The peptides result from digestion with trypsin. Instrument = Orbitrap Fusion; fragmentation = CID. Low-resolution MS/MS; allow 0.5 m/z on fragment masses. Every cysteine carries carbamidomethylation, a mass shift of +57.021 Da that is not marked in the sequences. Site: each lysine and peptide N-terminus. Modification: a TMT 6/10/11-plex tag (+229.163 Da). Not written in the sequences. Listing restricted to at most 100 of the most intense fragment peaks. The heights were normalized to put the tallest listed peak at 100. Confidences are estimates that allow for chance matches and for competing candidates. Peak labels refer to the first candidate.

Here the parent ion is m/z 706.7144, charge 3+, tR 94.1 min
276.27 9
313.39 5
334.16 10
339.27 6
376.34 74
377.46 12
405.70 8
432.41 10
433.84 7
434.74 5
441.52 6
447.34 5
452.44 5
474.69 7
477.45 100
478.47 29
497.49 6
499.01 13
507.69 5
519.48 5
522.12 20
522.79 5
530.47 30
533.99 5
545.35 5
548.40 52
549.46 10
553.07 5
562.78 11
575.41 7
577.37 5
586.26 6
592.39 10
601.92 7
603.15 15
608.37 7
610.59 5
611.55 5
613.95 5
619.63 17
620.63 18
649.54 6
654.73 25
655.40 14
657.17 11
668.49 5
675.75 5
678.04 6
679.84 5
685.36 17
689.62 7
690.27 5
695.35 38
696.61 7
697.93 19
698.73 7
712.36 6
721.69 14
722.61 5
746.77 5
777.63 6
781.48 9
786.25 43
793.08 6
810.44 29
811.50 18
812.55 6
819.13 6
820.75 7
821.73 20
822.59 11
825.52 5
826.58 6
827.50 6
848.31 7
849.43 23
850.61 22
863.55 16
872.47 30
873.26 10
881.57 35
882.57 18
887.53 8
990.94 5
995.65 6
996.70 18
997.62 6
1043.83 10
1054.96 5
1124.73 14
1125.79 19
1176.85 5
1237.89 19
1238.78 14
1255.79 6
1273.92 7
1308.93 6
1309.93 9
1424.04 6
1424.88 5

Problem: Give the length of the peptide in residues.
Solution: Length: 14 residues.

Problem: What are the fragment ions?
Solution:
ion	m/z
y1 +K	376.34
y2 +T	477.45
y3 +A	548.40
y4 +M(+15.99)	695.35
y5 +D	810.44
y5²⁺	405.70
y6 +A	881.57
b3 +SQY	608.37
b5 +LQ	849.43
b6 +F	996.70
b6²⁺	499.01
b7 +Q	1124.73
b7²⁺	562.78
b8 +L	1237.89
b8²⁺	619.63
b9 +A	1308.93
b9²⁺	654.73
b11²⁺ +DM(+15.99)	786.25
b12²⁺ +A	821.73
y3-H2O	530.47
y1 13C	377.46
y2 13C	478.47
y3 13C	549.46
y5 13C	811.50
y6 13C	882.57
b6 13C	997.62
b8 13C	1238.78

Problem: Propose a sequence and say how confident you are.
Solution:
* SQYLQFQLADM(+15.99)ATK	99%

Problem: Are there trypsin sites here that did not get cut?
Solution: Missed sites: 0.

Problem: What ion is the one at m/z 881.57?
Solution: Ion y6 is the peak at m/z 881.57: the last 6 residues (ADMATK), charge 1+.

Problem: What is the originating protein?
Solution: Isobutyryl-CoA dehydrogenase, mitochondrial (Acad8, Q9D7B6), residues 310 to 323.

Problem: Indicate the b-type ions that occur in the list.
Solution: b3, b5, b6, b7, b8, b9, b11 and b12.